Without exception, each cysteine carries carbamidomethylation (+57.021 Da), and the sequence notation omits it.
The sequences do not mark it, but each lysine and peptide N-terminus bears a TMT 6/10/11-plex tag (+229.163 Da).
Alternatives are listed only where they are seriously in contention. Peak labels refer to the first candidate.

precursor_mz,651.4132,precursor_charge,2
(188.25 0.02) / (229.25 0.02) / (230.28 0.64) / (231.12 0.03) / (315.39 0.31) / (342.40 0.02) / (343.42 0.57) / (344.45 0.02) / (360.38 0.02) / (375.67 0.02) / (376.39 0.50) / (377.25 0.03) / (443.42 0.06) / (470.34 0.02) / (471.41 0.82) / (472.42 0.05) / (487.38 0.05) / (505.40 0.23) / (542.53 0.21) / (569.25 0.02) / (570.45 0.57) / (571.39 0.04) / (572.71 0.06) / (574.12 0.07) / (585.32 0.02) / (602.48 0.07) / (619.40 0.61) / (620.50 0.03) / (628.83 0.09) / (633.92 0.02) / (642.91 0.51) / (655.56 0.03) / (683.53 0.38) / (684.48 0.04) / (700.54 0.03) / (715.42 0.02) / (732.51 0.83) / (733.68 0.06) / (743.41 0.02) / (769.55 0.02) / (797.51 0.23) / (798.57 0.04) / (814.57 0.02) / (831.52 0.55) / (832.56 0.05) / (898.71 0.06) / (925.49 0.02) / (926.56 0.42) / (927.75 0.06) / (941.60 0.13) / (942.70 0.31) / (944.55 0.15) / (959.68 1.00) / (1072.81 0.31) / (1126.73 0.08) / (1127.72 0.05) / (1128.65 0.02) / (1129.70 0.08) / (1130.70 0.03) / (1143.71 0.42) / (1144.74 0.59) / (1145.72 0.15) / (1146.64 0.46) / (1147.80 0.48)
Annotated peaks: y(1) = 376.39, y(2) = 505.40, y(3) = 619.40, y(4) = 732.51, y(5) = 831.52, y(6) = 959.68, b(1) = 343.42, b(2) = 471.41, b(3) = 570.45, b(4) = 683.53, b(5) = 797.51, b(6) = 926.56, y(2)-H2O = 487.38, y(3)-NH3 = 602.48, y(5)-NH3 = 814.57, y(6)-H2O = 941.60, a(1) = 315.39, a(2) = 443.42, a(3) = 542.53, a(4) = 655.56, a(6) = 898.71, y(1) 13C = 377.25, b(2) 13C = 472.42, b(3) 13C = 571.39, y(3) 13C = 620.50, b(4) 13C = 684.48, y(4) 13C = 733.68, b(5) 13C = 798.57, y(5) 13C = 832.56, b(6) 13C = 927.75
Peptide candidates:
  IQVLNEK, near certain, 99%
PTMs: only the fixed ones; Formula: C53[13C]8H106N12[15N]2O16; Precursor error: -0.1 ppm; Matched intensity: 62%; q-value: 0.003; Observed mass: 1300.812 Da

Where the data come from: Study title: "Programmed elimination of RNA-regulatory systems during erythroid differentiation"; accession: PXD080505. The study covers Homo sapiens and Mus musculus. Sample details: material: sorted blood reticulocytes; method: TMT multiplexed, SPS-MS3 with FAIMS; fraction: BPRP fraction 12. The protease here was trypsin. Fragmentation by CID. Fragment m/z values are accurate only to about 0.5.